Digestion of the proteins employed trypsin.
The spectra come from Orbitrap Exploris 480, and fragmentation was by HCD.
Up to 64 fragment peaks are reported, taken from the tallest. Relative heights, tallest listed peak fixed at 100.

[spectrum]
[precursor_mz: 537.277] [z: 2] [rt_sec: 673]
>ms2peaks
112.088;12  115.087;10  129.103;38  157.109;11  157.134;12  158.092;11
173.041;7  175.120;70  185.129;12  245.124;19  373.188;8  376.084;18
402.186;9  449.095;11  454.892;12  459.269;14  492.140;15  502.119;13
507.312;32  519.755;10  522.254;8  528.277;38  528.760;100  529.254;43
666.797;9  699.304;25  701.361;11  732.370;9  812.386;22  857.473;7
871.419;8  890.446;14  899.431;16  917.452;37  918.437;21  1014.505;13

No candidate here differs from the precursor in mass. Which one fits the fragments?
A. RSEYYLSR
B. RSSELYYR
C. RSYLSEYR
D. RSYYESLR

Which one? A, RSEYYLSR. Ion matches (b and y): 7 for A, 3 for B, 3 for C and 4 for D.

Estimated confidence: 0.99
Fragment ions:
y1 175.120
y5 701.361
y7 917.452
b3 373.188
b5 699.304
b6 812.386
b7 899.431
y1-H2O 157.109
y1-NH3 158.092
y2-NH3 245.124
parent-H2O++ 528.277
parent-NH3++ 528.760
imm(R-NH3) 112.088